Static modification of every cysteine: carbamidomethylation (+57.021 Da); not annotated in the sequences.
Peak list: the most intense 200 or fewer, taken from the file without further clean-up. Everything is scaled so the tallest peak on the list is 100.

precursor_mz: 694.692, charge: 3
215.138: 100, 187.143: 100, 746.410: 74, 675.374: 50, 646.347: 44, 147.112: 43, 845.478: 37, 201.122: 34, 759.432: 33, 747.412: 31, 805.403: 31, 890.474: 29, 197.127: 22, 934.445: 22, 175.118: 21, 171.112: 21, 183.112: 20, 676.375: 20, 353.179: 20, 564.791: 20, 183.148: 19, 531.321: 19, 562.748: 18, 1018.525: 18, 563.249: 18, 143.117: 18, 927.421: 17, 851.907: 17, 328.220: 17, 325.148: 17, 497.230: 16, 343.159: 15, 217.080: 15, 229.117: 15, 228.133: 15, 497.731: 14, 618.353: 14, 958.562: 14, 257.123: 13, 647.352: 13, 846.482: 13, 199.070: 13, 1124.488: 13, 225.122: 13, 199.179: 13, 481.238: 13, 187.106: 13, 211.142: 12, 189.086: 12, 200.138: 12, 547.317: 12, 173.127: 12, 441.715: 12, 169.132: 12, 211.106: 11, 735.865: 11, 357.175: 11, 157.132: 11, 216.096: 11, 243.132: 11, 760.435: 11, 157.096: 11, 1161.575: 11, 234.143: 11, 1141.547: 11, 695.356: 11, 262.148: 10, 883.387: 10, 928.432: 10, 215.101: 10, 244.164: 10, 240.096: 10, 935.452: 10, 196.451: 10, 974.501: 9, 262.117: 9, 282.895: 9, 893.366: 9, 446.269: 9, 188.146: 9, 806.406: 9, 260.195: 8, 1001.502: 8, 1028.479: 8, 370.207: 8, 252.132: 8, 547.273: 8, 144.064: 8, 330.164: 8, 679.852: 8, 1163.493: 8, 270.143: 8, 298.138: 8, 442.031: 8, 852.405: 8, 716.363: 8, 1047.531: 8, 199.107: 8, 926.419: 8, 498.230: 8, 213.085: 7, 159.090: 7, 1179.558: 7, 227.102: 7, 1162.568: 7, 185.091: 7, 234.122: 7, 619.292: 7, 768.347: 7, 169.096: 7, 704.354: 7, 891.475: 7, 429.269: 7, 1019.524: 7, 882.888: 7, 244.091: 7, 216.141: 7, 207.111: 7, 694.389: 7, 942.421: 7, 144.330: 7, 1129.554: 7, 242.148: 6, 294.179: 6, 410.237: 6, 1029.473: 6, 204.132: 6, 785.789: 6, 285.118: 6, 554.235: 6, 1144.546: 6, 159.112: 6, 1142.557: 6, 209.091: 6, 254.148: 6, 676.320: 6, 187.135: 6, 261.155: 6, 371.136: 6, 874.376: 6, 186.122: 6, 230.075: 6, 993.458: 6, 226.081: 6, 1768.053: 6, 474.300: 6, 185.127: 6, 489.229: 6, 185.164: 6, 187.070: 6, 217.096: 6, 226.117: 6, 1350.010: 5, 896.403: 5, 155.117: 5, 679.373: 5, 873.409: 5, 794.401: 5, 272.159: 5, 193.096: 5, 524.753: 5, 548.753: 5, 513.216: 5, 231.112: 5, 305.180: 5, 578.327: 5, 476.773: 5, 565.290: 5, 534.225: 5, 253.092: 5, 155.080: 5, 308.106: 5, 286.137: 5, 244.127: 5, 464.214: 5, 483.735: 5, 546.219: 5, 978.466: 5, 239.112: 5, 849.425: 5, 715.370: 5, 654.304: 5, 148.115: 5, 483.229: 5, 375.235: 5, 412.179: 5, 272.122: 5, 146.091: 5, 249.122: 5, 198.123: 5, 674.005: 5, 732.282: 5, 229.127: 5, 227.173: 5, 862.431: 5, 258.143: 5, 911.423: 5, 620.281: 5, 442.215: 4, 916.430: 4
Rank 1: VAM[+15.9949]ANHQPQMLVAGATSIAR - 0.95
Modifications: oxidation on M3
Monoisotopic mass: 2081.0510 Da
Bonds covered: 11 of 19
Protein: Vinculin (VCL, A0A671YIS2)
Protein's organism: Sparus aurata
Measured neutral mass: 2081.054 Da
Order not fixed by the main ion series: V1-A2, M3-Q7, P8-Q9, S17-A19
Peak annotations: a2+ 143.117, b2+ 171.112, y1+ 175.118, int. VAG 228.133, y2-NH3+ 229.127, b3-CH4SO+ 254.148, int. SIA 272.159, y4+ 446.269, b9++ 497.230, b9++ isotope 497.731, b9++ 2nd isotope 498.230, y5+ 547.317, b10-NH3++ 554.235, b10++ 562.748, b10++ isotope 563.249, y6+ 618.353, b11++ 619.292, y7+ 675.374, y7+ isotope 676.375, y8+ 746.410, y8+ isotope 747.412, b7+ 768.347, y9+ 845.478, y9+ isotope 846.482, y10+ 958.562, b9+ 993.458, b10+ 1124.488

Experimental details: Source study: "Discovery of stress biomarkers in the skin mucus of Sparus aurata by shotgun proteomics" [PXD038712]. The origin of the sample is Sparus aurata. Sample details: material: skin mucus; treatment: hypoxia. The sample was digested using trypsin. Instrument | Q Exactive.